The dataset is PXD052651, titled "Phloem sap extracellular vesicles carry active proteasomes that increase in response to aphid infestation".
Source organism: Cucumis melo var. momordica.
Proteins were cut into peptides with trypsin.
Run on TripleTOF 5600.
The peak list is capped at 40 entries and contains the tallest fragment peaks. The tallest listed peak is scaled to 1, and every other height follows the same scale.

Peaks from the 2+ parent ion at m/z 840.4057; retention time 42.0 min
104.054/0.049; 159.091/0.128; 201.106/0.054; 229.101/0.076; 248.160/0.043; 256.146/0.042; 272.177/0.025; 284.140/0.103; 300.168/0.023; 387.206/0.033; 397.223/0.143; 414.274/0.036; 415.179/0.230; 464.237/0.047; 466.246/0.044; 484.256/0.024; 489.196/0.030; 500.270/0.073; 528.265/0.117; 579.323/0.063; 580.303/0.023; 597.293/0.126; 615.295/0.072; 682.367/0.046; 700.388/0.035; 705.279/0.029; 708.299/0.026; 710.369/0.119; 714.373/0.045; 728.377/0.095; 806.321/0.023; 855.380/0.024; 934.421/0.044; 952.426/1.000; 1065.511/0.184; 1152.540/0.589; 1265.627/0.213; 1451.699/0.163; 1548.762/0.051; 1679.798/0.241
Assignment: MPWLSIPFEDSETK
Confidence: 0.99
Runners-up: none in contention
Mods: none; Molecular formula: C77H114N16O24S; Precursor mass error: +3.3 ppm; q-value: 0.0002
Peak identities:
104.054/0.049 = imm(M); 159.091/0.128 = imm(W); 201.106/0.054 = a2; 229.101/0.076 = b2; 248.160/0.043 = y2; 256.146/0.042 = int. PW-CO; 272.177/0.025 = n/a; 284.140/0.103 = int. PW; 300.168/0.023 = n/a; 387.206/0.033 = int. WLS; 397.223/0.143 = int. PWL; 414.274/0.036 = n/a; 415.179/0.230 = b3; 464.237/0.047 = y4; 466.246/0.044 = n/a; 484.256/0.024 = int. PWLS; 489.196/0.030 = int. PFED; 500.270/0.073 = a4; 528.265/0.117 = b4; 579.323/0.063 = n/a; 580.303/0.023 = n/a; 597.293/0.126 = b5-H2O; 615.295/0.072 = b5; 682.367/0.046 = n/a; 700.388/0.035 = a6; 705.279/0.029 = n/a; 708.299/0.026 = y6; 710.369/0.119 = b6-H2O; 714.373/0.045 = n/a; 728.377/0.095 = b6; 806.321/0.023 = n/a; 855.380/0.024 = y7; 934.421/0.044 = y8-H2O; 952.426/1.000 = y8; 1065.511/0.184 = y9; 1152.540/0.589 = y10; 1265.627/0.213 = y11; 1451.699/0.163 = y12; 1548.762/0.051 = y13; 1679.798/0.241 = parent